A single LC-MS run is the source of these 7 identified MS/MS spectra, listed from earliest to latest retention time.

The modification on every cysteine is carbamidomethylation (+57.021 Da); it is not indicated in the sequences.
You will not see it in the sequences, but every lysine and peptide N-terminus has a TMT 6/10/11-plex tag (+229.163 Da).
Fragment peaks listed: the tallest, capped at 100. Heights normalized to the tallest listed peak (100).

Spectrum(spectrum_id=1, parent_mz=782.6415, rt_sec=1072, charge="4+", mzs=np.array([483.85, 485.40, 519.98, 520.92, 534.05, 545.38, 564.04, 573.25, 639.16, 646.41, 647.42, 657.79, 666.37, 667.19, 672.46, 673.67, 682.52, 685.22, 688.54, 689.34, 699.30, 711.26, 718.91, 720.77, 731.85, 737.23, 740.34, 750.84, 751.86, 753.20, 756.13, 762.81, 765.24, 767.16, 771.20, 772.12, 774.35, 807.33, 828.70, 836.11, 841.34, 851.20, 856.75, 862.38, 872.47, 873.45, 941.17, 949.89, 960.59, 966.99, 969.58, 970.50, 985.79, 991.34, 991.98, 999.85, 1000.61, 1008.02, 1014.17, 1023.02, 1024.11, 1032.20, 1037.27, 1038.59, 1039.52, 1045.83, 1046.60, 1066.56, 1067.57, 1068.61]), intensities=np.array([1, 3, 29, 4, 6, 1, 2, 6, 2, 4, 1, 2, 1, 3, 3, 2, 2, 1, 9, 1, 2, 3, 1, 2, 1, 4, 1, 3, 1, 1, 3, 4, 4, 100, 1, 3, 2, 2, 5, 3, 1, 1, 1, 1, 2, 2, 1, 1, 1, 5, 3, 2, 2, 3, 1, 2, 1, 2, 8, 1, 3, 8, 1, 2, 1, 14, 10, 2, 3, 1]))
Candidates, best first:
- SPRPQQDPARPQEPTM(ox)PPPETPSEGR (0.90)
Chemical formula: C129[13C]4H212N39[15N]O45S | Mass error: +0.4 ppm | Share of listed intensity explained: 19% | Cleavages seen: 5 of 25 | Measured neutral mass: 3126.537 Da
Fragment matches: 519.98 (b7(2+)) | 646.41 (y6) | 647.42 (y6 13C) | 872.47 (y8) | 873.45 (y8 13C) | 969.58 (y9) | 970.50 (y9 13C) | 1045.83 (y19(2+)) | 1066.56 (y10)

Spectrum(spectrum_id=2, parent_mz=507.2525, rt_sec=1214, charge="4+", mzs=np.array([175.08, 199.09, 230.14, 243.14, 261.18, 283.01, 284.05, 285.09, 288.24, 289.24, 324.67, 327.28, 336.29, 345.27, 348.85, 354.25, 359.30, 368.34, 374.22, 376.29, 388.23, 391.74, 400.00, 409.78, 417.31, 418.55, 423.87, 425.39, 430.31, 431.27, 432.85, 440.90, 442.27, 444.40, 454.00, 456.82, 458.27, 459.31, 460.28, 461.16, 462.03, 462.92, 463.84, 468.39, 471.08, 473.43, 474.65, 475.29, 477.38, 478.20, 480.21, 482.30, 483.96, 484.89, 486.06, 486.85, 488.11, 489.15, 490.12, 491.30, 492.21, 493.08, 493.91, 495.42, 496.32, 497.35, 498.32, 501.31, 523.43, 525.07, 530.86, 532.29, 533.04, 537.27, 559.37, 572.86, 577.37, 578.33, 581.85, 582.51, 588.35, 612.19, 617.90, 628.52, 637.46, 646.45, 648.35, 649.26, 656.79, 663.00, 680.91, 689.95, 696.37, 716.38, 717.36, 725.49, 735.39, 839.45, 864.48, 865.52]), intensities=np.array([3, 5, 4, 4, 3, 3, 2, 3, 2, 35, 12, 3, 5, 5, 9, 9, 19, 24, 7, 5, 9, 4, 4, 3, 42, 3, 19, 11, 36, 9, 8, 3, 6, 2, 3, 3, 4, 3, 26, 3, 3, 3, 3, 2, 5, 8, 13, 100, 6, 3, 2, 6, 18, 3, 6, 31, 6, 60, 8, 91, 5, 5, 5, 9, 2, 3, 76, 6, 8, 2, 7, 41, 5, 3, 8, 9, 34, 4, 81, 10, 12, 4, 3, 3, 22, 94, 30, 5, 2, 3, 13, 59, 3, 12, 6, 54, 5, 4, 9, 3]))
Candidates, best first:
- SLM(ox)ASEVDDHHAAIER (0.99)
Chemical formula: C81[13C]4H137N24[15N]O30S | Mass error: +1.0 ppm | Share of listed intensity explained: 46% | Cleavages seen: 10 of 15 | Measured neutral mass: 2024.981 Da
Fragment matches: 175.08 (y1) | 289.24 (a1) | 348.85 (y6(2+)) | 417.31 (y3) | 430.31 (b2) | 431.27 (b2 13C) | 474.65 (y8(2+)) | 523.43 (y9-H2O(2+)) | 532.29 (y9(2+)) | 572.86 (y10-H2O(2+)) | 577.37 (b3) | 578.33 (b3 13C) | 581.85 (y10(2+)) | 588.35 (b9-H2O(2+)) | 637.46 (y11-H2O(2+)) | 646.45 (y11(2+)) | 648.35 (b4) | 649.26 (b4 13C) | 680.91 (y12-H2O(2+)) | 689.95 (y12(2+)) | 696.37 (y6) | 716.38 (y13-H2O(2+)) | 725.49 (y13(2+)) | 735.39 (b5) | 864.48 (b6) | 865.52 (b6 13C)

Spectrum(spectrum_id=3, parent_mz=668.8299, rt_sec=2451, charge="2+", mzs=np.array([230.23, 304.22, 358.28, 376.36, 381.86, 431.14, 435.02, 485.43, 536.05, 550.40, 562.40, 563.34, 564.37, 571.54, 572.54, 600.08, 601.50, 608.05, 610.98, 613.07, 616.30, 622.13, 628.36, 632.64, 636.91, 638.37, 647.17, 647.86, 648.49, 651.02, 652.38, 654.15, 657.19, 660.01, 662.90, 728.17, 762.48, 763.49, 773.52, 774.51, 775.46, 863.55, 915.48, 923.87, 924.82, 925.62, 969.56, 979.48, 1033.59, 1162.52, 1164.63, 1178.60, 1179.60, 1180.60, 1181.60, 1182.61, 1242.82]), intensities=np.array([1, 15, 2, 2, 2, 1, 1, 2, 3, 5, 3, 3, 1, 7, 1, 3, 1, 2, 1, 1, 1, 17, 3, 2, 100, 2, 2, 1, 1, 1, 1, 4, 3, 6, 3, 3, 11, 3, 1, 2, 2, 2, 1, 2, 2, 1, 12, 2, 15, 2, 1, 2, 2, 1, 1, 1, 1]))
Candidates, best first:
- QWLNM(ox)DER (0.90)
Chemical formula: C54[13C]4H90N15[15N]O18S | Mass error: +0.6 ppm | Share of listed intensity explained: 16% | Cleavages seen: 3 of 7 | Measured neutral mass: 1335.645 Da
Fragment matches: 304.22 (y2) | 657.19 (b3) | 660.01 (precursor-H2O(2+)) | 775.46 (y6-H2O) | 979.48 (y7) | 1033.59 (b6)

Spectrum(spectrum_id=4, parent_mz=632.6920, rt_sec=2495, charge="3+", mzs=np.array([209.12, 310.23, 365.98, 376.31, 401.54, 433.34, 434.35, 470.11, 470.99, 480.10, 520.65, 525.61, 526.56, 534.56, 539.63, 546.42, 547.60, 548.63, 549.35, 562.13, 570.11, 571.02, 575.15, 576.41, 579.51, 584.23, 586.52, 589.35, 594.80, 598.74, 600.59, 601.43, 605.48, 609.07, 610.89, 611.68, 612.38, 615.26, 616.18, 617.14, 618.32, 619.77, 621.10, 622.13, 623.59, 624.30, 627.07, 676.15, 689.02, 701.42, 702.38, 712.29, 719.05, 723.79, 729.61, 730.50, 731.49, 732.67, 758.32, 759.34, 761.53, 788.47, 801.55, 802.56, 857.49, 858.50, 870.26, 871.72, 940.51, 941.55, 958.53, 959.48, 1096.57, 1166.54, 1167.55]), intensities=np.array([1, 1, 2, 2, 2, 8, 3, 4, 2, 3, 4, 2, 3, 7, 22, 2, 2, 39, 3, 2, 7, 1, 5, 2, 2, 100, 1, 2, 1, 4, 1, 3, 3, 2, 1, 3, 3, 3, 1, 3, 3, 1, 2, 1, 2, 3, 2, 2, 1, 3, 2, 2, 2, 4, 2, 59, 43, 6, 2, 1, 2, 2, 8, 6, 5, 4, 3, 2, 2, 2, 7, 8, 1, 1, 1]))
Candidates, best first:
- STGPEGVTHAPSLGK (0.99)
Chemical formula: C77[13C]8H140N20[15N]2O26 | Mass error: +1.2 ppm | Share of listed intensity explained: 58% | Cleavages seen: 9 of 14 | Measured neutral mass: 1895.054 Da
Fragment matches: 376.31 (y1) | 433.34 (y2) | 434.35 (y2 13C) | 539.63 (b9-H2O(2+)) | 546.42 (y3) | 548.63 (b9(2+)) | 570.11 (y9(2+)) | 584.23 (b10(2+)) | 701.42 (b5) | 730.50 (y5) | 801.55 (y6) | 857.49 (b7) | 940.51 (b8-H2O) | 958.53 (b8)

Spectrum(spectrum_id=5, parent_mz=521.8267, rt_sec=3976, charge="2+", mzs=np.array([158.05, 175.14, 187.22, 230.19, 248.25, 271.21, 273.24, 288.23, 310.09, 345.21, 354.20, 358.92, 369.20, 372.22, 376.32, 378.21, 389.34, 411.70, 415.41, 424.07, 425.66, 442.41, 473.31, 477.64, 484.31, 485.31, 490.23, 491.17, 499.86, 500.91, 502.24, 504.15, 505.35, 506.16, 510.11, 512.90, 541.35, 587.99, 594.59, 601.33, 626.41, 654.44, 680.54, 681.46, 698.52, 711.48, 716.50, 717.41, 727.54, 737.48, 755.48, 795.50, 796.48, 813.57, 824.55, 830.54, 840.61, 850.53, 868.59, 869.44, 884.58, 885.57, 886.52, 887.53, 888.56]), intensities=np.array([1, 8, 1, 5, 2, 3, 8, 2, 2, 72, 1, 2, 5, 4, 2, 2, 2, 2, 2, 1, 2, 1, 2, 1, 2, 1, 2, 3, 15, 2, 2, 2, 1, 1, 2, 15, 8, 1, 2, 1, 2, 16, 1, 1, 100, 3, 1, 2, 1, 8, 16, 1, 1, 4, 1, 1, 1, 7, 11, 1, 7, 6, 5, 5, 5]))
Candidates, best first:
- DPVLTLR (0.99)
Chemical formula: C44[13C]4H84N11[15N]O13 | Mass error: +0.3 ppm | Share of listed intensity explained: 67% | Cleavages seen: 5 of 6 | Measured neutral mass: 1041.639 Da
Fragment matches: 175.14 (y1) | 271.21 (y2-NH3) | 345.21 (b1) | 372.22 (y3-NH3) | 512.90 (precursor-H2O(2+)) | 541.35 (b3) | 626.41 (a4) | 654.44 (b4) | 698.52 (y6) | 737.48 (b5-H2O) | 755.48 (b5) | 850.53 (b6-H2O) | 868.59 (b6) | 869.44 (b6 13C)

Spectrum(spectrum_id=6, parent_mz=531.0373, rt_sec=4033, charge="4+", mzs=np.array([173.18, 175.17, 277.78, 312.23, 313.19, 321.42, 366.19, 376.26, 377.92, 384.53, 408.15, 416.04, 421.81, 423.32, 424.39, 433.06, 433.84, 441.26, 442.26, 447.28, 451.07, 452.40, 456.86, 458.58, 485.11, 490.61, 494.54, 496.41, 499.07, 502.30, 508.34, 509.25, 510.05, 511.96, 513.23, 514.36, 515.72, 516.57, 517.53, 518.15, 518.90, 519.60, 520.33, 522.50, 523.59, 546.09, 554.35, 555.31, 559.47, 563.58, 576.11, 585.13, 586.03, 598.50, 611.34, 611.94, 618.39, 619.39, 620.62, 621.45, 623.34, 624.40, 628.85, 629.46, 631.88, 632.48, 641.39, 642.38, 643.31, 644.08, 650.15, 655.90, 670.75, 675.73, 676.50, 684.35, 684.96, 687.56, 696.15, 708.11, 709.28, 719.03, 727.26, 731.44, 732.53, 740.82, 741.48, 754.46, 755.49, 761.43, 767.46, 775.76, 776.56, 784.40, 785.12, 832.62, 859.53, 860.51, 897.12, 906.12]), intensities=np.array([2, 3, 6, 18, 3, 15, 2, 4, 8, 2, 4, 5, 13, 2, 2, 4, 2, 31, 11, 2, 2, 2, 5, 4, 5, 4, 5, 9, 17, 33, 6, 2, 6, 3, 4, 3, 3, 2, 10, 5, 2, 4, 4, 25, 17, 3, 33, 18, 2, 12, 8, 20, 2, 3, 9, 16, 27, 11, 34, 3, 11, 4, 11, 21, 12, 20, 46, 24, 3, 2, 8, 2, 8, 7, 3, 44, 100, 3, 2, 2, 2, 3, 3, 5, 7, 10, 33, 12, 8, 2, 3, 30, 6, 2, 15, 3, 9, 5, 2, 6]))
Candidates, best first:
- VSSDLQHATAQLSLEHR (0.99)
Chemical formula: C87[13C]4H150N27[15N]O30 | Mass error: +1.1 ppm | Share of listed intensity explained: 44% | Cleavages seen: 12 of 16 | Measured neutral mass: 2120.120 Da
Fragment matches: 175.17 (y1) | 312.23 (y2) | 321.42 (y5(2+)) | 441.26 (y3) | 442.26 (y3 13C) | 499.07 (b7(2+)) | 502.30 (y13(3+)) | 554.35 (y4) | 563.58 (y10(2+)) | 585.13 (b9(2+)) | 611.34 (b10-H2O(2+)) | 618.39 (b4) | 619.39 (b4 13C) | 620.62 (b10(2+)) | 631.88 (y11(2+)) | 641.39 (y5) | 642.38 (y5 13C) | 684.35 (b11(2+)) | 731.44 (b5) | 740.82 (b12(2+)) | 754.46 (y6) | 755.49 (y6 13C) | 859.53 (b6) | 860.51 (b6 13C)

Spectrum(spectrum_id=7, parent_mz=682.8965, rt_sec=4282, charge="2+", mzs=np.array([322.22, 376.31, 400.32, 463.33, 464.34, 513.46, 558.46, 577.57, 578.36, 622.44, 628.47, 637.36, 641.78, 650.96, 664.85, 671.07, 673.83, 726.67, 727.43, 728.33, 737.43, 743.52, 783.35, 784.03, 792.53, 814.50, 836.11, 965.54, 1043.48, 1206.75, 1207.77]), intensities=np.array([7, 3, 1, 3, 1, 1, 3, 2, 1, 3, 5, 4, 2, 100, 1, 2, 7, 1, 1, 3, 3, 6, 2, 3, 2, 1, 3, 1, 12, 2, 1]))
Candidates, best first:
- GIIDDVM(ox)K (0.90)
Chemical formula: C54[13C]8H107N11[15N]2O18S | Mass error: -0.2 ppm | Share of listed intensity explained: 12% | Cleavages seen: 4 of 7 | Measured neutral mass: 1363.778 Da
Fragment matches: 376.31 (y1) | 400.32 (b2) | 622.44 (y3) | 628.47 (b4) | 737.43 (y4) | 743.52 (b5)

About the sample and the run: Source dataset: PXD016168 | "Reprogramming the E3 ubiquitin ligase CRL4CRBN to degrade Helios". The sample was prepared from Homo sapiens. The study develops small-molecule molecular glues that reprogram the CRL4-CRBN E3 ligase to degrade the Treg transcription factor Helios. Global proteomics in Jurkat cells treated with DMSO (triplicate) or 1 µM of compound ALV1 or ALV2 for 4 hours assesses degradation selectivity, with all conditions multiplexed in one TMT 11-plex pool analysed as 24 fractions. The sample: run type: fraction series; strain: Jurkat; material: cells; health: T-cell acute lymphoblastic leukemia cell line; time: 4 hours; tmt channels: vehicle (DMSO) x3, ALV1 1 µM, ALV2 1 µM; fraction: 10. The sample was digested using trypsin. Recorded with CID fragmentation (instrument: Orbitrap Fusion Lumos). Fragment m/z values are accurate only to about 0.5.